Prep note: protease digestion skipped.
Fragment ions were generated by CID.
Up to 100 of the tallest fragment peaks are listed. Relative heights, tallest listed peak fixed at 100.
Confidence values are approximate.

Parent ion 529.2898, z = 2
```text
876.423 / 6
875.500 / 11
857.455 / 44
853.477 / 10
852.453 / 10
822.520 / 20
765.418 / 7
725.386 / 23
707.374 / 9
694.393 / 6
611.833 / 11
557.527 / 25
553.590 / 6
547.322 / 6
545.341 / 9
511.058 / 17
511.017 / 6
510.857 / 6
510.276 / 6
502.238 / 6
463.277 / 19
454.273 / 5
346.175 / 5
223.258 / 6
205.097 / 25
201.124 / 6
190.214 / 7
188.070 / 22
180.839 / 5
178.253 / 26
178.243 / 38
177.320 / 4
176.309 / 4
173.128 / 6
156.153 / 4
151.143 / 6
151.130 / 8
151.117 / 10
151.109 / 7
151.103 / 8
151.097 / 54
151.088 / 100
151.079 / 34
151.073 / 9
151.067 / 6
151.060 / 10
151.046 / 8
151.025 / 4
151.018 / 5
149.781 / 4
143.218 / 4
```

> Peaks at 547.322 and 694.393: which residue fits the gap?
The match is phenylalanine (F): gap 147.071, residue mass 147.068.

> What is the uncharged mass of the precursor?
Evaluating 2 × (m/z − 1.00728) gives 1056.565 Da.

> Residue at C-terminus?
That is tryptophan (W).

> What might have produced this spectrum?
VTYFTIKW
Probability correct: 99%

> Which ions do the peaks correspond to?
173.128 (a2), 201.124 (b2), 205.097 (y1), 346.175 (b3-H2O), 547.322 (y4), 694.393 (y5), 707.374 (b6-H2O), 725.386 (b6), 853.477 (b7), 857.455 (y6)